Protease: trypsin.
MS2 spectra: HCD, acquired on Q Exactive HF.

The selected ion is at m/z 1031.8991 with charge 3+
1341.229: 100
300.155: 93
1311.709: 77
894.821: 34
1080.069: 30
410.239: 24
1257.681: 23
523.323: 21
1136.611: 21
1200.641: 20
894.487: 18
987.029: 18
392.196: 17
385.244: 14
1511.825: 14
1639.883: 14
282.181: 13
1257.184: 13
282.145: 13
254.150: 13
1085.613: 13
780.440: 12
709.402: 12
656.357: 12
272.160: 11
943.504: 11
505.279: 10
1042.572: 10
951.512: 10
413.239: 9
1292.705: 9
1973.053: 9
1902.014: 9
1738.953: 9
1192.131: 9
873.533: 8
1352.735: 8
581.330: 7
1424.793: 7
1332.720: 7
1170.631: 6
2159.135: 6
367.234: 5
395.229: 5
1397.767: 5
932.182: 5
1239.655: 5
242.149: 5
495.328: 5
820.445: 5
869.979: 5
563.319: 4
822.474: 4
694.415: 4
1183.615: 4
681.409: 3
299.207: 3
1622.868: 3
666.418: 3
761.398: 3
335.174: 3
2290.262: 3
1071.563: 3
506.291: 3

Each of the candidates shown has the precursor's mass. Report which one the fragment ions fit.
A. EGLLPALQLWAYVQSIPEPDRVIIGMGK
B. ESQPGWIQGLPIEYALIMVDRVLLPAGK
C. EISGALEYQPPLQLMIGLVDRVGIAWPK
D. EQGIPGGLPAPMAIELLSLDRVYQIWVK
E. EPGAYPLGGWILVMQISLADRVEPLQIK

Answer: A
Matched b and y ions: 30 for A, 0 for B, 1 for C, 3 for D and 0 for E.

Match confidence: secure, 99%
Peaks accounted for:
242.149: int LQ
272.160: a3
282.145: b3-H2O
282.181: int LPA
300.155: b3
335.174: y3
385.244: a4
392.196: y4
395.229: b4-H2O
410.239: int PALQ
413.239: b4
505.279: y5
523.323: int PALQL
563.319: b6-H2O
581.330: b6
656.357: y12(2+)
666.418: a7
694.415: b7
709.402: int PALQLW
820.445: y15(2+)
822.474: b8
869.979: y16(2+)
873.533: y8
932.182: y25(3+)
951.512: y17(2+)
987.029: y18(2+)
1071.563: y19-NH3(2+)
1080.069: y19(2+)
1085.613: y10
1136.611: y20(2+)
1192.131: y21-NH3(2+)
1200.641: y21(2+)
1257.184: y22(2+)
1257.681: y22(2+)+i
1292.705: y23(2+)
1311.709: y12
1332.720: y24-NH3(2+)
1341.229: y24(2+)
1397.767: y25(2+)
1424.793: y13
1511.825: y14
1622.868: y15-NH3
1639.883: y15
1738.953: y16
1902.014: y17
1973.053: y18
2159.135: y19